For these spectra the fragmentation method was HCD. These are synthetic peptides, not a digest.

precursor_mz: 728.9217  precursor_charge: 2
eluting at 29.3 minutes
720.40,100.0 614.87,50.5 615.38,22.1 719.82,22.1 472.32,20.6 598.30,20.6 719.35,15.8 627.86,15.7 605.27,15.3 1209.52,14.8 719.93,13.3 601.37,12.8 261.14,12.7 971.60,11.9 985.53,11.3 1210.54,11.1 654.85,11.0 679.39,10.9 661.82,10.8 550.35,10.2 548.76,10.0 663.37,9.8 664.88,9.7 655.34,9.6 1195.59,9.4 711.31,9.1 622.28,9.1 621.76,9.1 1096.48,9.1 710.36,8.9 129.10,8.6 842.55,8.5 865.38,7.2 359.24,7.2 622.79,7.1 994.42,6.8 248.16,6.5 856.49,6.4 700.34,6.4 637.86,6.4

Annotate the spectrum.
y3 = 359.24; y4 = 472.32; y5 = 601.37; y7 = 842.55; y8 = 971.60; y9^2 = 550.35; y10^2 = 614.87; y11^2 = 679.39; b7 = 856.49; b8 = 985.53; b10^2 = 627.86; b11^2 = 663.37; b11-NH3^2 = 654.85; precursor-H2O^2 = 719.93; precursor-NH3^2 = 720.40

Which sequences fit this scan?
VEEKELKEIRAL [confident, 99%]

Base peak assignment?
Assignment for m/z 720.40: precursor-NH3^2, i.e. the whole peptide after loss of ammonia.

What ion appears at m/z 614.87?
What appears at m/z 614.87 is y10^2, namely the last 10 residues (EKELKEIRAL), charge 2+.

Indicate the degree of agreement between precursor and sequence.
The theoretical m/z is 728.9221, which gives an error of -0.6 ppm.